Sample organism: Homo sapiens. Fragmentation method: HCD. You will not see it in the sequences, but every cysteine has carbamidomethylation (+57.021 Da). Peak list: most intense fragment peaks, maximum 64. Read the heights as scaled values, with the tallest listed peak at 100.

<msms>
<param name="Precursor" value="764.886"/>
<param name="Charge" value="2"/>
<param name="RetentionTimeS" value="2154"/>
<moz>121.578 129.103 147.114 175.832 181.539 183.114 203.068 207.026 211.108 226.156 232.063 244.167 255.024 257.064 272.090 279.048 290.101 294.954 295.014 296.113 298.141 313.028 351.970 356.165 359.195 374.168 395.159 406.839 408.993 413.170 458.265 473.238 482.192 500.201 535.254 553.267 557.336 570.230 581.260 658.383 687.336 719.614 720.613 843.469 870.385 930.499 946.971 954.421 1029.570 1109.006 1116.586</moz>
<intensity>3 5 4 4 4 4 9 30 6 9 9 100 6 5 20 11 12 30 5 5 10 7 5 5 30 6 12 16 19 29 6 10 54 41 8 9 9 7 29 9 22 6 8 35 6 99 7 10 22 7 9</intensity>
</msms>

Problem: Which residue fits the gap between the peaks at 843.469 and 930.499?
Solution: A gap of 87.030 fits serine (S), residue mass 87.032.

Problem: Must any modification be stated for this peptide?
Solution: Yes, the peptide carries cyclisation to pyroglutamate on the N-terminus.

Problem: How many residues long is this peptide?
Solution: Number of residues: 15.

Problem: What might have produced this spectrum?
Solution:
- (-17.03)-QVSDSVSGQTVVDPK [0.99]

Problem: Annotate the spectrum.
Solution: 129.103 -> y(1)-H2O, 147.114 -> y(1), 183.114 -> a(2), 203.068 -> int(SD), 211.108 -> b(2), 226.156 -> y(2)-H2O, 244.167 -> y(2), 272.090 -> int(SDS-H2O), 290.101 -> int(SDS), 298.141 -> b(3), 359.195 -> y(3), 374.168 -> int(SGQT), 395.159 -> b(4)-H2O, 413.170 -> b(4), 458.265 -> y(4), 482.192 -> b(5)-H2O, 500.201 -> b(5), 557.336 -> y(5), 581.260 -> b(6)-H2O, 658.383 -> y(6), 843.469 -> y(8), 930.499 -> y(9), 954.421 -> b(10)-H2O, 1029.570 -> y(10), 1116.586 -> y(11)